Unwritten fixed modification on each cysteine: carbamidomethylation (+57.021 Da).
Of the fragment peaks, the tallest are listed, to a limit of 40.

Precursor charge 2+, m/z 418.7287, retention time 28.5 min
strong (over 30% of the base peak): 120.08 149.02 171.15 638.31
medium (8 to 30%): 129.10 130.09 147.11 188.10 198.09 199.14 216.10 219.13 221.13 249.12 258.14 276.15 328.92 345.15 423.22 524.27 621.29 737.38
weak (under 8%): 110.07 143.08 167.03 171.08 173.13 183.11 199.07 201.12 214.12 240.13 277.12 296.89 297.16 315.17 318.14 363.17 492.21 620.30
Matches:
1) VVNTFEK	0.99
Elemental formula: C38H61N9O12
Intensity explained: 75%
Bond coverage: 6 of 6
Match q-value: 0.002
Measured neutral mass: 835.443 Da
Order taken from the database: none
Assignments: 120.08: imm(F), 129.10: y1-H2O, 130.09: y1-NH3, 147.11: y1, 171.15: a2, 188.10: internal NT-CO, 198.09: internal NT-H2O, 199.14: b2, 214.12: internal VN, 216.10: internal NT, 221.13: internal TF-CO, 249.12: internal TF, 258.14: y2-H2O, 276.15: y2, 277.12: internal FE, 297.16: internal VNT-H2O, 315.17: internal VNT, 345.15: internal NTF-H2O, 363.17: internal NTF, 423.22: y3, 492.21: internal NTFE, 524.27: y4, 620.30: y5-H2O, 621.29: y5-NH3, 638.31: y5, 737.38: y6

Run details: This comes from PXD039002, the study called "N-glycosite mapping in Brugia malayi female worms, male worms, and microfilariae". The origin of the sample is Brugia malayi. Enzymatic digestion was performed using trypsin. Instrument: Q Exactive (fragmentation by HCD).